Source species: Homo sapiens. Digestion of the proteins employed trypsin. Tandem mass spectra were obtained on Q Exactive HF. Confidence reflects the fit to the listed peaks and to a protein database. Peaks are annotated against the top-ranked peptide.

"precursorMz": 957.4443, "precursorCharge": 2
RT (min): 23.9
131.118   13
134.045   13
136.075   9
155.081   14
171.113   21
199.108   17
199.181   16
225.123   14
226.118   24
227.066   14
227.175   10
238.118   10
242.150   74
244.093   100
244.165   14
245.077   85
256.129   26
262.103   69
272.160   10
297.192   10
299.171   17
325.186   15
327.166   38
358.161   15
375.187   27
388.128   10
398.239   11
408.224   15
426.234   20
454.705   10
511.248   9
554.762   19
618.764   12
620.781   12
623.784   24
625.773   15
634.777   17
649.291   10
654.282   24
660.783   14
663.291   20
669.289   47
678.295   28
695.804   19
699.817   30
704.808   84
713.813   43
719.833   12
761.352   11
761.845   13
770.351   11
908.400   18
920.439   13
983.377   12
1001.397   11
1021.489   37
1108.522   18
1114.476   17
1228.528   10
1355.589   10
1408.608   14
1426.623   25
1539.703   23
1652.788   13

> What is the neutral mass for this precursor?
1912.874 Da, from (m/z − 1.00728) × 2.

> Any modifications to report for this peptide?
Yes, it carries carbamidomethylation on C8 and carbamidomethylation on C12.

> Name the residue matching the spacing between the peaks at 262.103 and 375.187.
The gap is 113.084, which matches leucine or isoleucine (L/I), residue mass 113.084.

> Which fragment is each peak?
134.045 y1; 155.081 internal PG; 171.113 a2; 199.108 b2; 199.181 internal LL-CO; 226.118 internal PGA; 227.175 internal LL; 238.118 b3-H2O; 242.150 internal LQ; 244.093 y2-H2O; 245.077 y2-NH3; 256.129 b3; 262.103 y2; 272.160 internal SAL; 299.171 a4; 325.186 internal PGAV; 327.166 b4; 358.161 y3-NH3; 375.187 y3; 398.239 a5; 408.224 b5-H2O; 426.234 b5; 454.705 b9²⁺; 511.248 b10²⁺; 554.762 b11²⁺; 625.773 b12-H2O²⁺; 634.777 b12²⁺; 669.289 b13-H2O²⁺; 678.295 b13²⁺; 704.808 b14-H2O²⁺; 713.813 b14²⁺; 761.352 b15-H2O²⁺; 761.845 b15-NH3²⁺; 770.351 b15²⁺; 908.400 b9; 1021.489 b10; 1108.522 b11; 1355.589 b13; 1408.608 b14-H2O; 1426.623 b14; 1539.703 b15; 1652.788 b16

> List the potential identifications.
{"TPGAVNAC(+57.02)HLSC(+57.02)SALLQD": "almost certain"}

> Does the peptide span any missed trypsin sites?
None were missed.